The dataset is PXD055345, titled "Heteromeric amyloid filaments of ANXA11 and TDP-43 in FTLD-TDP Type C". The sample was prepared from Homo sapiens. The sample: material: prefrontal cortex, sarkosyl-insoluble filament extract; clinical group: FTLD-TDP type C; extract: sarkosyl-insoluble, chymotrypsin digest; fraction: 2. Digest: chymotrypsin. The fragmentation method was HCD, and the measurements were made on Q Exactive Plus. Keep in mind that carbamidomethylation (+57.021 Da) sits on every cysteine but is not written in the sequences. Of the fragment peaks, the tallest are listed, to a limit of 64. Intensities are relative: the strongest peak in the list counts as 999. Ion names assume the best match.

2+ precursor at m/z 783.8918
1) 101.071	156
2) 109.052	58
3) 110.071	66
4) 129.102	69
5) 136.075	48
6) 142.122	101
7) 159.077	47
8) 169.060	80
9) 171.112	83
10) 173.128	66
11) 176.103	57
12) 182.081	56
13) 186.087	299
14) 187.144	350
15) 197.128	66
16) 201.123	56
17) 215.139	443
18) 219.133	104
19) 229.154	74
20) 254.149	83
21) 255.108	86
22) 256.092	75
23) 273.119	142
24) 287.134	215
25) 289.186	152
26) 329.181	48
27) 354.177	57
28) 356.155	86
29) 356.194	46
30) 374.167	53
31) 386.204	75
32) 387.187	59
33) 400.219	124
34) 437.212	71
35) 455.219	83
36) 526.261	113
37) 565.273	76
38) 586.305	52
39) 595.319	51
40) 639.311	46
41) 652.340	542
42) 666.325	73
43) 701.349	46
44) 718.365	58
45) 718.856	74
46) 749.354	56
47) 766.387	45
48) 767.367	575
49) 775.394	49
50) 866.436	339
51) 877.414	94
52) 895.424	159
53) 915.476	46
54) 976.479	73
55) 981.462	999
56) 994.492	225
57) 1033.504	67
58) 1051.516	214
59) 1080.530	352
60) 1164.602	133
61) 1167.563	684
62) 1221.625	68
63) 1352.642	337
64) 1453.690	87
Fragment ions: 182.081: y1, 595.319: y5, 652.340: y6, 767.367: y7, 866.436: y8, 981.462: y9, 1080.530: y10, 1167.563: y11, 1352.642: y13, 1453.690: y14, 215.139: b2, 400.219: b4, 701.349: b7, 749.354: y7-H2O, 639.311: y12-H2O^2, 197.128: b2-H2O, 254.149: b3-H2O, 187.144: a2, 159.077: internal-TG, 173.128: internal-SL-CO, 186.087: internal-GQ, 201.123: internal-SL, 255.108: internal-GQS-H2O, 273.119: internal-GQS, 287.134: internal-TGQ, 374.167: internal-TGQS, 101.071: Q immonium, 136.075: Y immonium
Proposed peptide: ITGQSVDVDGGRSLY
Match confidence: 99%
Monoisotopic mass: 1565.7686 Da; Share of listed intensity explained: 68%; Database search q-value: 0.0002; Protein: Peroxisomal trans-2-enoyl-CoA reductase (PECR, Q9BY49); Protein positions: 254-268; Species: Homo sapiens; Measured neutral mass: 1565.769 Da
Probably mixed in: EAVHQTTQVGLGQSL/2 at m/z 784.41, with 219.133: y2, 437.212: b4, 565.273: b5, 895.424: b8, 994.492: b9, 1051.516: b10, 1164.602: b11, 1221.625: b12